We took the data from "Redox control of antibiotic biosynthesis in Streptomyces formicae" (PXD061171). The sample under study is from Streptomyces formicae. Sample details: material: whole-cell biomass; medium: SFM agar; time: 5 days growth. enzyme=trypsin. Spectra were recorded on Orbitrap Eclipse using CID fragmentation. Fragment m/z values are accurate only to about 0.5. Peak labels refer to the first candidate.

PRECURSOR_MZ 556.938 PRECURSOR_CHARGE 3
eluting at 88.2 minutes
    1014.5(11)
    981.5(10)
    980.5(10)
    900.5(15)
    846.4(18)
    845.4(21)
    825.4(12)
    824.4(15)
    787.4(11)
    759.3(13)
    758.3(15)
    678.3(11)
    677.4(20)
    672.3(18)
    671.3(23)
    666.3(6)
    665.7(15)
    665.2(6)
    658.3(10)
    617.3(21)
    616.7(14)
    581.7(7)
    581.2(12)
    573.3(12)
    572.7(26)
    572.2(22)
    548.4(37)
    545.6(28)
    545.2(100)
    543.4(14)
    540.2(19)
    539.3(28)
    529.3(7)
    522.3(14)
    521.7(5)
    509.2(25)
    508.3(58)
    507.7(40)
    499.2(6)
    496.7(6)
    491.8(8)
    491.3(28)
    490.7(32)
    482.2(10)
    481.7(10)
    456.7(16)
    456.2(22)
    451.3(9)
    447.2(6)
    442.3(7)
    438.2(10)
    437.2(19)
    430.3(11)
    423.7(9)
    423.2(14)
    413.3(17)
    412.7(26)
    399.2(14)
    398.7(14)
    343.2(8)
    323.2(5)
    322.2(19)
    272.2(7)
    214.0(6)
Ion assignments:
322.2 → y2
437.2 → y3
508.3 → y4
671.3 → y5
758.3 → y6
845.4 → y7
423.2 → y7^2
496.7 → y8^2
677.4 → b3
824.4 → b4
456.2 → b5^2
617.3 → b8^2
447.2 → b5-H2O^2
980.5 → b6-H2O
490.7 → b6-H2O^2
572.2 → b7-H2O^2
665.2 → b9-H2O^2
491.3 → b2 or y4-NH3
509.2 → y4 iso1
678.3 → b3 iso1
Top hit: (tmtpro)-ADWFSSYADFR [high]
PTMs: a TMTpro tag on the N-terminus
Monoisotopic mass: 1667.7905 Da
Matched intensity: 36%
Source protein: Alpha-N-acetylglucosaminidase (KY5_2214, A0A291Q6K1)
Location: 469-479
Organism: Streptomyces formicae